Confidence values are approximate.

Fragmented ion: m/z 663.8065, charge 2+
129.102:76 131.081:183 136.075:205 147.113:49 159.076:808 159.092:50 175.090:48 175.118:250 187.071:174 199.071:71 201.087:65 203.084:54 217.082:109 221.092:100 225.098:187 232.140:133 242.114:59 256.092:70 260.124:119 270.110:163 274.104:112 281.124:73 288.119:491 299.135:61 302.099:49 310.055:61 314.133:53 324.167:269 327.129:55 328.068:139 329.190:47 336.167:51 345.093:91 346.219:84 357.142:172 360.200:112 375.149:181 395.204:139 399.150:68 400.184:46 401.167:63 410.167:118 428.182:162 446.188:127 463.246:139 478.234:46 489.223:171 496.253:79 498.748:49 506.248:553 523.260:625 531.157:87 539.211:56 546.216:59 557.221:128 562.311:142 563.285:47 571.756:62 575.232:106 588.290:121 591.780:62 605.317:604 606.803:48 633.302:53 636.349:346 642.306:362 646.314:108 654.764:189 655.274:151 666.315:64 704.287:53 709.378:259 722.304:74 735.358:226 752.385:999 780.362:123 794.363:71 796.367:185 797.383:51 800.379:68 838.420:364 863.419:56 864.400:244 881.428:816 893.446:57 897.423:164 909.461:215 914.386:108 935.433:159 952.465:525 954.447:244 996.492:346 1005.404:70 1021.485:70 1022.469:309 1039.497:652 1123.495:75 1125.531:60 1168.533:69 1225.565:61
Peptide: TGESAEFVC(+57.02)K(+43.01)R
Probability: 90%
Modifications: carbamidomethylation on C9 and carbamylation on K10; Elemental formula: C54H87N17O20S; Theoretical neutral mass: 1325.6034 Da; Precursor error: -3.7 ppm; Intensity explained: 54%; Backbone bonds with an ion: 10 of 10; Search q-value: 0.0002; Source protein: Complement factor H-related protein 1 (CFHR1, Q03591); Protein positions: 292-302; Protein's organism: Homo sapiens; Neutral mass: 1325.598 Da; Stretches of unproven order: none
Explained peaks: 175.118 = y1+ | 346.219 = y2+ | 506.248 = y3+ | 605.317 = y4+ | 752.385 = y5+ | 881.428 = y6+ | 952.465 = y7+ | 1039.497 = y8+ | 1168.533 = y9+ | 1225.565 = y10+ | 159.076 = b2+ | 288.119 = b3+ | 375.149 = b4+ | 446.188 = b5+ | 575.232 = b6+ | 722.304 = b7+ | 329.190 = y2-NH3+ | 489.223 = y3-NH3+ | 588.290 = y4-NH3+ | 735.358 = y5-NH3+ | 863.419 = y6-H2O+ | 864.400 = y6-NH3+ | 935.433 = y7-NH3+ | 1021.485 = y8-H2O+ | 1022.469 = y8-NH3+ | 270.110 = b3-H2O+ | 357.142 = b4-H2O+ | 557.221 = b6-H2O+ | 704.287 = b7-H2O+ | 131.081 = a2+ | 260.124 = a3+ | 187.071 = int GE | 199.071 = int ES-H2O | 201.087 = int AE | 217.082 = int ES | 256.092 = int GES-H2O | 274.104 = int GES

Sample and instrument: The sample was taken from Homo sapiens. Proteolysis: trypsin. Instrument = Orbitrap Exploris 480; fragmentation = HCD.